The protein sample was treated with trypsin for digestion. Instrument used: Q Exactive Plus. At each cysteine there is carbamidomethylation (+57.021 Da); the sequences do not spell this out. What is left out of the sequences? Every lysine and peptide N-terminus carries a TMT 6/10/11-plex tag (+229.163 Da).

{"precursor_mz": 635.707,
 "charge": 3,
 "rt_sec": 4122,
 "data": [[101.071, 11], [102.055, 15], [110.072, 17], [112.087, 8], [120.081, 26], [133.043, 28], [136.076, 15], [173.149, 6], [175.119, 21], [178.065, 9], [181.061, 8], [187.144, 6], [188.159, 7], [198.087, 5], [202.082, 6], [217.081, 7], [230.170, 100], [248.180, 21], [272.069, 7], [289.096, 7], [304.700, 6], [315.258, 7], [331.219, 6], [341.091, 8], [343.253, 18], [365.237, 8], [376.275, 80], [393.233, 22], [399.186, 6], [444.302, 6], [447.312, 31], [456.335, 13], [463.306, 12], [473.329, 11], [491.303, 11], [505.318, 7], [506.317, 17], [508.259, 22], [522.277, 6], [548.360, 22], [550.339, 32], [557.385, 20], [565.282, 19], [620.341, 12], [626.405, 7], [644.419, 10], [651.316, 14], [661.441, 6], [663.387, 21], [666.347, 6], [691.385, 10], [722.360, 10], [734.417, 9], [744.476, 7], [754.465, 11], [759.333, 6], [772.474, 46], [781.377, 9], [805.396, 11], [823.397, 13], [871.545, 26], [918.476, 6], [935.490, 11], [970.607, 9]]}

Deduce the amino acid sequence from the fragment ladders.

Precursor record: m/z 635.707 | charge 3+ | neutral mass 1904.099 Da.

y ladder, read from the C-terminal end, beginning with water plus a proton (19.018):
y1 376.275: +357.257 = K(+229.16)
y2 447.312: +71.037 = A
y3 548.360: +101.048 = T
y4 663.387: +115.027 = D
y5 734.417: +71.030 = A
y7 935.490: +201.073 = perhaps N + S (order unknown)
Between the last y ion and the whole peptide (MH+): 969.62 = a stretch of undetermined residues

b series read N-terminus first; origin at a proton (1.007):
b1 343.253: +342.246 = L/I with the terminal +229.16
b2 456.335: +113.082 = L/I
b3 557.385: +101.050 = T
b4 644.419: +87.034 = S
b5 772.474: +128.055 = Q
b6 871.545: +99.071 = V
b7 970.607: +99.062 = V

Partial sequence: LLTSQVV(201.073 Da)ADTAK. Each L may be isoleucine.

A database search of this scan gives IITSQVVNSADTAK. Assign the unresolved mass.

- NS: calculated 201.075, observed 201.073
Its calculated mass is 1904.098 Da, and the precursor gives 1904.099.

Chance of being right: 99%
Identified fragments: 376.275 is y1, 447.312 is y2, 548.360 is y3, 663.387 is y4, 734.417 is y5, 935.490 is y7, 343.253 is b1, 456.335 is b2, 557.385 is b3, 644.419 is b4, 772.474 is b5, 871.545 is b6, 970.607 is b7, 918.476 is y7-NH3, 666.347 is y11-NH3++, 626.405 is b4-H2O, 754.465 is b5-H2O, 315.258 is a1, 744.476 is a5, 101.071 is immonium Q, 230.170 is whole tag